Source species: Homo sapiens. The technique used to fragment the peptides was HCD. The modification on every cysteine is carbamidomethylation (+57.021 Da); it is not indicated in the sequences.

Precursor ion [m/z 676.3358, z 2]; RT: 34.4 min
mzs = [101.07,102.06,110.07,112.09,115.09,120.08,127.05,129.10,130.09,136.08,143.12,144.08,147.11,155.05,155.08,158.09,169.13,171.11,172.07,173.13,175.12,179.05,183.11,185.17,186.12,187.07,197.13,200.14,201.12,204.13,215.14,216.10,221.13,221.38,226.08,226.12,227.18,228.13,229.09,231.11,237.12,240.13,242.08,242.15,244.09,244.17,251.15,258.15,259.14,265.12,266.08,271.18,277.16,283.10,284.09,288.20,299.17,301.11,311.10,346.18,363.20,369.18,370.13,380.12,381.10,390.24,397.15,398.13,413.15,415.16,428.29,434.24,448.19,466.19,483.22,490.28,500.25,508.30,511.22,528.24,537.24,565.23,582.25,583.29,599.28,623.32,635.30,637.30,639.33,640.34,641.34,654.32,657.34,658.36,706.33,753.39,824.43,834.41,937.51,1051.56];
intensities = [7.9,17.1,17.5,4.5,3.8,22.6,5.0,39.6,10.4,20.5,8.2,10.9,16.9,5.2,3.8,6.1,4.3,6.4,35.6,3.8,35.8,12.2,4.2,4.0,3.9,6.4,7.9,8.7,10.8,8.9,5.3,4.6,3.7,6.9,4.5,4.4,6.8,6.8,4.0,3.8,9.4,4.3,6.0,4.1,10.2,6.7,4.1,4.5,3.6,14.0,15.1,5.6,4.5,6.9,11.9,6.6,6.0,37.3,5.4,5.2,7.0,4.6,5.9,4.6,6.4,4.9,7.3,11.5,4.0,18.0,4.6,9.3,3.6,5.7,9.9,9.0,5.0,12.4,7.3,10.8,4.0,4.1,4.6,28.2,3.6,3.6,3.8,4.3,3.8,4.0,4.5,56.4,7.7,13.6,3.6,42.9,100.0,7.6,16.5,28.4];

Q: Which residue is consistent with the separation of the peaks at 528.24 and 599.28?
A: The gap comes to 71.04. The residue that fits is alanine (A), residue mass 71.04.

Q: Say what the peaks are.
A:
y8: 824.43
y6: 654.32
y7: 753.39
b3: 301.11
y1: 175.12
b2: 172.07
y10: 1051.56
y5: 583.29
Y immonium: 136.08
b4: 415.16
E immonium: 102.06
y9: 937.51
b3-17: 284.09
b4-17: 398.13
a2: 144.08
b5: 528.24
internal EN: 244.09
internal NI-28: 200.14
internal AV-28: 143.12
b5-17: 511.22
b4-18: 397.15
y3: 363.20
b3-18: 283.10
internal NI: 228.13
internal GE: 187.07
internal AV: 171.11
y1-17: 158.09
internal NIA: 299.17
b2-17: 155.05
y3-17: 346.18
a5: 500.25
internal EN-28: 216.10
b6-17: 582.25
internal EN-18: 226.08
R-17 immonium: 112.09
internal AVA: 242.15
y2-17: 259.14
b6: 599.28

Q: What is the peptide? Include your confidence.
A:
1) NGENIAVAGYSTR | 0.99